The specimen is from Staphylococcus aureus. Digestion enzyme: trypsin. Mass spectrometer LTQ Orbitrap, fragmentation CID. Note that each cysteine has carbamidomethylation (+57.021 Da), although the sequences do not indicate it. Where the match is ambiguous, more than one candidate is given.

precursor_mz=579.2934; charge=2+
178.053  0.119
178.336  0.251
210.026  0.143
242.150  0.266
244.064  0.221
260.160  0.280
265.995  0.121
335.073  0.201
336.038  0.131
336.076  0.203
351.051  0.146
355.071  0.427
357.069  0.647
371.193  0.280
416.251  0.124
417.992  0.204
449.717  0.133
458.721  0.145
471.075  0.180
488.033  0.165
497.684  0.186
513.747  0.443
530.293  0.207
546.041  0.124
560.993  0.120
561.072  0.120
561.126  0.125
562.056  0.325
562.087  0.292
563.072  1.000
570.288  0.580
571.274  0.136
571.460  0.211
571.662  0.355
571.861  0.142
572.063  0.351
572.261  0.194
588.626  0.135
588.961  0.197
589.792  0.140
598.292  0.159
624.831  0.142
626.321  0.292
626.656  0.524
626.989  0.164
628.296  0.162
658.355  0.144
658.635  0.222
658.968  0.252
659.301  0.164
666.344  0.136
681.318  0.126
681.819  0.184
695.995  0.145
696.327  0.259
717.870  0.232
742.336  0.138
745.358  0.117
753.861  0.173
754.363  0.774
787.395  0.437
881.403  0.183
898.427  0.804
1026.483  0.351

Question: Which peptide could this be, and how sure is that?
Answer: GLAEEQNGVQL (99%)

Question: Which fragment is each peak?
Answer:
  260.160 y2
  416.251 y4
  530.293 y5
  658.355 y6
  787.395 y7
  242.150 b3
  371.193 b4
  628.296 b6
  742.336 b7
  898.427 b9
  1026.483 b10
  881.403 b9-NH3
  570.288 parent-H2O^2

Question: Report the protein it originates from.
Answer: Fructose-bisphosphate aldolase class 1 (fda, P67472), residues 105 to 115.

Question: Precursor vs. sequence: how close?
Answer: Theoretical m/z = 579.2935, thus error = -0.1 ppm.